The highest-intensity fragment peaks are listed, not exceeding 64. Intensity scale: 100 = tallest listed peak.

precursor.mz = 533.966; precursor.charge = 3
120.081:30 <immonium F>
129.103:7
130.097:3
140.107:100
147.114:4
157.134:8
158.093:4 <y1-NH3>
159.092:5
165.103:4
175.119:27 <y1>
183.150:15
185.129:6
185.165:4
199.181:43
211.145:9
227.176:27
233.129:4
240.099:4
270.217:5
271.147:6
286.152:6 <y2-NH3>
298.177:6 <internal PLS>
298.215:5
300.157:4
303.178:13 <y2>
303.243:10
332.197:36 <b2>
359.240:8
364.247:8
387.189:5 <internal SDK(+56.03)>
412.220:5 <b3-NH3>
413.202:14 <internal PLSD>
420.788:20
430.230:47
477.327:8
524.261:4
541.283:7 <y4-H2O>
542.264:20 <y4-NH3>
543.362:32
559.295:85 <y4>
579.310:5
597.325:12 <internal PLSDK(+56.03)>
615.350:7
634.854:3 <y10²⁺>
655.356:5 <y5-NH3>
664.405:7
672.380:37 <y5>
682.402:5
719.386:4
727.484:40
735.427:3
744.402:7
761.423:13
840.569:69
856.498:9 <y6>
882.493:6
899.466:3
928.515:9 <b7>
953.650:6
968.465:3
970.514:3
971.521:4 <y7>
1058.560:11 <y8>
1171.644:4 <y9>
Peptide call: FK(+56.03)PLSDK(+56.03)IQQQR
ID confidence: 90%
Modifications: propionylation on K2 and propionylation on K7
Calculated mass: 1598.8780 Da
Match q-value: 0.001
Organism: Homo sapiens
Precursor neutral mass: 1598.876 Da

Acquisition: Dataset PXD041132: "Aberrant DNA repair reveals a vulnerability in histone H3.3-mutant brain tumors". The sample was taken from Homo sapiens. Conditions of this sample: strain: U2OS; material: cells (histone gel bands from total extract). Enzyme used for proteolysis: trypsin. Peptides were fragmented with HCD and the spectra were recorded on Q Exactive HF.